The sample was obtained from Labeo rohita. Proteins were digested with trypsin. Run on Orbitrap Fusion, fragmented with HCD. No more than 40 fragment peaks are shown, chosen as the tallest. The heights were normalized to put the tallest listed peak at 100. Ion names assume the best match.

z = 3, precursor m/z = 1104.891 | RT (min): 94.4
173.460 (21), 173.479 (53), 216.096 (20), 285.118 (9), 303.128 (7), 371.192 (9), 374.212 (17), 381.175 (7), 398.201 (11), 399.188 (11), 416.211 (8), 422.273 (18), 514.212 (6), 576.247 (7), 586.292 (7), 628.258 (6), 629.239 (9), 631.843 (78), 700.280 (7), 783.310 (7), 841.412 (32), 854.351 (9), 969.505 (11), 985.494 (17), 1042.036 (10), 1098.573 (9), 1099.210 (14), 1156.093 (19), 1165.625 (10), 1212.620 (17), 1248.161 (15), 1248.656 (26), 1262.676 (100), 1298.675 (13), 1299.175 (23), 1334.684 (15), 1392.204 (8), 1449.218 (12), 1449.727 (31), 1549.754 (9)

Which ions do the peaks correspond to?
374.21 = y(3) +AQR | 586.29 = y(5) +PD | 841.41 = y(8) +PSA | 969.51 = y(9) +K | 1165.63 = y(11) +PV | 1262.68 = y(12) +P | 631.84 = y(12)++ | 985.49 = y(19)++ | 1042.04 = y(20)++ +L | 1098.57 = y(21)++ +L | 1156.09 = y(22)++ +D | 1248.16 = y(24)++ +AL | 1298.68 = y(25)++ +T | 1449.22 = y(28)++ +DDA | 216.10 = b(2) +QS | 303.13 = b(3) +S | 416.21 = b(4) +I | 285.12 = b(3)-H2O | 398.20 = b(4)-H2O | 399.19 = b(4)-NH3 | 514.21 = b(5)-NH3 | 628.26 = b(6)-H2O | 629.24 = b(6)-NH3 | 700.28 = b(7)-NH3 | 1099.21 = p-NH3+++ | 422.27 = internal-PPVK | 1248.66 = y(24)++ M+1 | 1299.18 = y(25)++ M+1 | 1449.73 = y(28)++ M+1

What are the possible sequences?
QSSIDDATALDLLSSEFSAVPPVKPSAPDAQR, high

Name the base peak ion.
The peak at m/z 1262.676 comes from y(12), that is, the last 12 residues (PPVKPSAPDAQR), charge 1+.

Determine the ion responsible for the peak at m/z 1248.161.
Identity of m/z 1248.161: y(24)++ - the last 24 residues (ALDLLSSEFSAVPPVKPSAPDAQR), charge 2+.